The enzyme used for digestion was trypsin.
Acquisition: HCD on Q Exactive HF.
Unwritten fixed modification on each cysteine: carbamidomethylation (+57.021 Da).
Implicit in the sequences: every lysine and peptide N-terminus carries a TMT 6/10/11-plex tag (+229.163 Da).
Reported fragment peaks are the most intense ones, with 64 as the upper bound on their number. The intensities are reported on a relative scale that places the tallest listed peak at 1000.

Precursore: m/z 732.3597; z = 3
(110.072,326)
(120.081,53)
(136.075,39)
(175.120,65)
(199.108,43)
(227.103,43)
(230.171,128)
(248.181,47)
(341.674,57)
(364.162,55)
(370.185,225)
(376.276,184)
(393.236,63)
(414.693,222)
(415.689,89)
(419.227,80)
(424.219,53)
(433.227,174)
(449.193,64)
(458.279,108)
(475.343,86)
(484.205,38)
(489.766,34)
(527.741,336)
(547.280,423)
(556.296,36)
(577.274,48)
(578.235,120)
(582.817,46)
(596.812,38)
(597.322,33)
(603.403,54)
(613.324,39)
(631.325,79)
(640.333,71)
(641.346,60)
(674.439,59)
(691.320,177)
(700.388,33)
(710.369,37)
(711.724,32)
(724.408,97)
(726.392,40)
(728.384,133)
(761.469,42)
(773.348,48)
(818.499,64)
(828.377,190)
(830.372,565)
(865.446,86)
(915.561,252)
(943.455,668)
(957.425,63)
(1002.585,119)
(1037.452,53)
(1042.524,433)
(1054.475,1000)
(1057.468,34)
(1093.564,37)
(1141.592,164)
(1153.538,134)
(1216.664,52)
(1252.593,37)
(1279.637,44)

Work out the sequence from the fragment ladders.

Precursor: m/z 732.3597; charge: 3+; neutral mass: 2194.057 Da.

y series | from C-terminus | start H2O + H+ (19.018):
y1 175.120: +156.102 = R
y3 449.193: +274.073 = possibly C(+57.02) + N (order not shown)
y4 578.235: +129.042 = E
y5 691.320: +113.085 = L/I
y6 828.377: +137.057 = H
y7 957.425: +129.048 = E
y8 1054.475: +97.050 = P
y9 1153.538: +99.063 = V
Gap from the last y ion to MH+: 1041.53 = an unassigned stretch

Stepping through the b ions from the N-terminus, beginning from a proton (1.007):
b1 393.236: +392.229 = Y with the terminal +229.16
b2 556.296: +163.060 = Y
b3 613.324: +57.028 = G
b4 773.348: +160.024 = C(+57.02)
b5 830.372: +57.024 = G
b6 943.455: +113.083 = L/I
b7 1042.524: +99.069 = V
b8 1141.592: +99.068 = V

These singly charged ions give only part of the sequence: YYGCGLVVPEHLE<gap 274.073>R. Mass does not tell L from I, so L stands for either.

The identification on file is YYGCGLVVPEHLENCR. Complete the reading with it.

Gap 274.073 -> NC[+57.0215] (274.074)
The whole peptide comes to 2194.050 Da, against 2194.057 measured.

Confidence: 0.99
Assigned peaks: 110.072 -> imm. H | 136.075 -> imm. Y | 175.120 -> y1 | 199.108 -> internal-PE-CO | 227.103 -> internal-PE | 230.171 -> tag ion | 364.162 -> internal-PEH | 393.236 -> b1 | 414.693 -> y6^2 | 449.193 -> y3 | 527.741 -> y8^2 | 556.296 -> b2 | 577.274 -> y9^2 | 578.235 -> y4 | 613.324 -> b3 | 691.320 -> y5 | 773.348 -> b4 | 828.377 -> y6 | 830.372 -> b5 | 943.455 -> b6 | 957.425 -> y7 | 1037.452 -> y8-NH3 | 1042.524 -> b7 | 1054.475 -> y8 | 1141.592 -> b8 | 1153.538 -> y9
Probable second peptide in the scan: TYFSHIDVSPGSAQVK/3 at m/z 732.07, with 376.276 -> y1 | 475.343 -> y2 | 603.403 -> y3 | 641.346 -> b3 | 674.439 -> y4 | 728.384 -> b4 | 761.469 -> y5 | 818.499 -> y6 | 865.446 -> b5 | 1002.585 -> y8